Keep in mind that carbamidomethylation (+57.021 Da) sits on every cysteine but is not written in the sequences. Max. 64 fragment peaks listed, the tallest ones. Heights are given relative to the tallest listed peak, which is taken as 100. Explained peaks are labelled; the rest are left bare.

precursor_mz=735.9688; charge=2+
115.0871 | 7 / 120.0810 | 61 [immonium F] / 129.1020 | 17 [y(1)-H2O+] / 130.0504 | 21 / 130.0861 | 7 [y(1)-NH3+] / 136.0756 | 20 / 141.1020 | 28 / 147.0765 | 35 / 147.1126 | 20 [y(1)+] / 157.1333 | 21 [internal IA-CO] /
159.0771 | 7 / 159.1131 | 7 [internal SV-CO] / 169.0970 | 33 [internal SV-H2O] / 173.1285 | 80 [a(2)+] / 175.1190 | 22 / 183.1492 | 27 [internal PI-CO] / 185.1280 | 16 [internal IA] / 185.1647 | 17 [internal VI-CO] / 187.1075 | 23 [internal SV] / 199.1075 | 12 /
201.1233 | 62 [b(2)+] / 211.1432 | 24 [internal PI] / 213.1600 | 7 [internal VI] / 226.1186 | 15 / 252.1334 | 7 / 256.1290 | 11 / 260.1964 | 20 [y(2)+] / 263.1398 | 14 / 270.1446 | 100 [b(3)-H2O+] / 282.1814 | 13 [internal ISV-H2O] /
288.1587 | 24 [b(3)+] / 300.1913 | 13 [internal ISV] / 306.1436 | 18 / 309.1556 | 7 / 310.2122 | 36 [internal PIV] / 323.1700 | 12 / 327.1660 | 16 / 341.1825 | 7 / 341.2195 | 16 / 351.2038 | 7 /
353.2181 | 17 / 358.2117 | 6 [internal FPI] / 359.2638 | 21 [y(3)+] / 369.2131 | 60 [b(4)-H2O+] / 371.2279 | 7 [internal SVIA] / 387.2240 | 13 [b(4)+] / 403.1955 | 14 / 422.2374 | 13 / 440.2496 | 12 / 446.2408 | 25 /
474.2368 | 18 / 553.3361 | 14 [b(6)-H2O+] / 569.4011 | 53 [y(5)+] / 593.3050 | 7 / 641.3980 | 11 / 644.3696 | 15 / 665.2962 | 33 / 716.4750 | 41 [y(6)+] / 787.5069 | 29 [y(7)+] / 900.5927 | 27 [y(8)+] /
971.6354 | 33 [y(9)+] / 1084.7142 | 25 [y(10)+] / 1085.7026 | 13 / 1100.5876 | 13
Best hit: SISVIAIAFPIVIK 99%
Modified residues: none
Formula: C72H123N15O17
Monoisotopic mass: 1469.9221 Da
Share of listed intensity explained: 67%
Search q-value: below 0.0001
Species: Phaeodactylum tricornutum

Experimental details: The sample comes from Phaeodactylum tricornutum. Experimental condition: material: cells. Proteolytic enzyme: trypsin. Data were collected on Q Exactive Plus.